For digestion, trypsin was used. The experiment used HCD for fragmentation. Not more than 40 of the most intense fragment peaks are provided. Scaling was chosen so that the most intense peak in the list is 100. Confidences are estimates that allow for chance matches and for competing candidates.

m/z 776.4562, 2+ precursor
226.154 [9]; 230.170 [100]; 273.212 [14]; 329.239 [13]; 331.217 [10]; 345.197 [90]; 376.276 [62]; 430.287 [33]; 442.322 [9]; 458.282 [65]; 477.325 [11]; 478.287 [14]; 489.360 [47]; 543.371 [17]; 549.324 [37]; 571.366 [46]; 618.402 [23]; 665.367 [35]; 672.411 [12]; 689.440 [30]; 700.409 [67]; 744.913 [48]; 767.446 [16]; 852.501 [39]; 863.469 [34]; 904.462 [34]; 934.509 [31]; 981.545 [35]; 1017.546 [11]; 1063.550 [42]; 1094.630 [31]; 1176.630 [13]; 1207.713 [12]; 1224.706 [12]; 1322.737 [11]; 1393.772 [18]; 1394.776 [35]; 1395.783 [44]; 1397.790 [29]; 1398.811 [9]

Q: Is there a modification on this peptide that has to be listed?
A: Yes, namely a TMT 6/10/11-plex tag on the N-terminus and a TMT 6/10/11-plex tag on K9.

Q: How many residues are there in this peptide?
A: A total of 9 residues.

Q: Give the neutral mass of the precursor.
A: That works out to 1550.898 Da: (m/z − 1.00728) × 2.

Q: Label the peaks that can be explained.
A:
y1	376.276
y2	489.360
y3	618.402
y4	689.440
y5	852.501
y6	981.545
y7	1094.630
y8	1207.713
b1	345.197
b2	458.282
b3	571.366
b4	700.409
b5	863.469
b6	934.509
b7	1063.550
b8	1176.630
y4-NH3	672.411
a2	430.287
a3	543.371
precursor-H2O²⁺	767.446
whole tag	230.170

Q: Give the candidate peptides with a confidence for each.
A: (+229.16)-DIIEYAELK(+229.16) (99%)

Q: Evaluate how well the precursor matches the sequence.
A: Referenced to the computed m/z of 776.4554, the error is +1.1 ppm.

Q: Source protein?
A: Cytoplasmic FMR1-interacting protein 2 (CYFIP2, Q96F07, Homo sapiens), residues 1006 to 1014; number of other genes with the same peptide: 1.

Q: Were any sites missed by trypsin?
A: No missed cleavages.